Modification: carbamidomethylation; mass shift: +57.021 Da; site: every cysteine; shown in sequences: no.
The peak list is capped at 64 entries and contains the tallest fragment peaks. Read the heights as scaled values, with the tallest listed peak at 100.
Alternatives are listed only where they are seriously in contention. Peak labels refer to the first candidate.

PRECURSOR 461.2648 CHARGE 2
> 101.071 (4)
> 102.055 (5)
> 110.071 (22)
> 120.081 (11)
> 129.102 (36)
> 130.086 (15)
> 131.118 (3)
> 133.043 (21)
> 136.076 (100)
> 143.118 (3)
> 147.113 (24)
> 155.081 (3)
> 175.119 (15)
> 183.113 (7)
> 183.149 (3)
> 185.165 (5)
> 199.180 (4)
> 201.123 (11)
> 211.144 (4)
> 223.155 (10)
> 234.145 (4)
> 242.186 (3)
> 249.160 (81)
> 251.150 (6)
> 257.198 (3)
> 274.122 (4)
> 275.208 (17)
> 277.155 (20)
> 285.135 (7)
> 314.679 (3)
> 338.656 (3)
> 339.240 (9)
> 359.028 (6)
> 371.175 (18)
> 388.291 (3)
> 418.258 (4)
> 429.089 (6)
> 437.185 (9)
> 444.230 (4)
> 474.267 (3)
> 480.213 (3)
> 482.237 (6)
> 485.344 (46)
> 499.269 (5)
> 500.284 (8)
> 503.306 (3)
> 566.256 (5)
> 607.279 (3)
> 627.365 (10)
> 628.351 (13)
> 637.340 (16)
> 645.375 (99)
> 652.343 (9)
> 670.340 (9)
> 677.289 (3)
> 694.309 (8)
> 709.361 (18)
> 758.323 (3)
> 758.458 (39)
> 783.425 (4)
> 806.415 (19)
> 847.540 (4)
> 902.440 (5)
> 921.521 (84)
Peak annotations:
* 147.113 = y(1) +K
* 275.208 = y(2) +K
* 388.291 = y(3) +I
* 485.344 = y(4) +P
* 645.375 = y(5) +C
* 758.458 = y(6) +L
* 277.155 = b(2) +YL
* 437.185 = b(3) +C
* 129.102 = y(1)-H2O
* 130.086 = y(1)-NH3
* 257.198 = y(2)-H2O
* 628.351 = y(5)-NH3
* 314.679 = y(5)-NH3++
* 249.160 = a(2)
* 921.521 = prec
* 183.149 = int. PI-CO
* 211.144 = int. PI
* 242.186 = int. IK
* 274.122 = int. LC
* 339.240 = int. PIK
* 371.175 = int. LCP
* 499.269 = int. CPIK
* 133.043 = C(cam) immonium
* 136.076 = Y immonium
Sequence: YLCPIKK
Conf.: 0.99
Modified residues: only the fixed ones | Intensity explained: 70% | Bond coverage: 6 of 6 | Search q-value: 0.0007

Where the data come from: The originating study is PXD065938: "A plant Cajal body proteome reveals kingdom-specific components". Origin (species): Nicotiana benthamiana. Sample details: material: leaf nuclear fractions and isolated Cajal bodies; extract: fluorescence-activated sorted nuclei and particles, crosslink reversed; method: label-free, Orbitrap Exploris 480, top20 HCD; pooled peak list. Protease for the digest: trypsin. Multiply charged fragments may be listed at their singly charged m/z, since the data were charge-deconvoluted.